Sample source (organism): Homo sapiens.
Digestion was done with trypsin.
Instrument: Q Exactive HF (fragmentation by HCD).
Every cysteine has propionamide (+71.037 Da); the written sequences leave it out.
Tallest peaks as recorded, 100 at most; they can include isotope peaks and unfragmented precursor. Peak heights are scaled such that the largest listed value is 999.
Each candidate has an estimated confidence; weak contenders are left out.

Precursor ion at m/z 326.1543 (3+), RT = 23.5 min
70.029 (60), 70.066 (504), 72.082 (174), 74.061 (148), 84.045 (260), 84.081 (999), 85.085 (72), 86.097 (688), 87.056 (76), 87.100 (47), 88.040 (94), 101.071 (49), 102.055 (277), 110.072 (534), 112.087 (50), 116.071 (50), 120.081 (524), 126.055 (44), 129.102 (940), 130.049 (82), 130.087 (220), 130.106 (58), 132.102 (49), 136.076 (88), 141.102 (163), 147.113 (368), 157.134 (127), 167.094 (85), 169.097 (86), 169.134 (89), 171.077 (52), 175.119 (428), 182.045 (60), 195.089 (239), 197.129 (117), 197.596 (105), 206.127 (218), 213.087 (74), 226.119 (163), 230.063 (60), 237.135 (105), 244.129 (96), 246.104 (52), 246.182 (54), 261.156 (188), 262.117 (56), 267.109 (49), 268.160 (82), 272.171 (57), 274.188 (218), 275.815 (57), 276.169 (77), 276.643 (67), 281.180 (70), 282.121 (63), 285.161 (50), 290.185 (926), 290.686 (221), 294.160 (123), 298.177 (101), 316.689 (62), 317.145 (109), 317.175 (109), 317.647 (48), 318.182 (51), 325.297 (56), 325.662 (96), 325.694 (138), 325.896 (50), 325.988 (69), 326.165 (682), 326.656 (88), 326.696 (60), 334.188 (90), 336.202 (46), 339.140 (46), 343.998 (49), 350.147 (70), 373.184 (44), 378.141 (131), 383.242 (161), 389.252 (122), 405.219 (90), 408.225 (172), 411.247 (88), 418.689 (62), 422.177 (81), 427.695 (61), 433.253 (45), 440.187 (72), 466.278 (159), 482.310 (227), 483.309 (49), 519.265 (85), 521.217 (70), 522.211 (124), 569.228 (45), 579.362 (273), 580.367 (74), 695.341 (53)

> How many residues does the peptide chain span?
9 residues.

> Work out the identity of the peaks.
ion	m/z
y1 +K	147.113
y1^2+	74.061
y2 +N	261.156
y3 +F	408.225
y6 +GTE	695.341
b3 +SGH	282.121
b4 +G	339.140
b5 +T	440.187
b6 +E	569.228
y1-H2O	129.102
y1-NH3	130.087
y2-NH3	244.129
y4-H2O	519.265
b5-H2O	422.177
imm. E-H2O	84.045
imm. K-NH3	84.081
imm. N	87.056
imm. E	102.055
imm. H	110.072
imm. F	120.081
imm. K-NH3 isotope	85.085
y1-H2O isotope	130.106

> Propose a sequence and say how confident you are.
SGHGTEFNK (99%)

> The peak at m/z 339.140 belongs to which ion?
m/z 339.140 is b4: the first 4 residues (SGHG), charge 1+.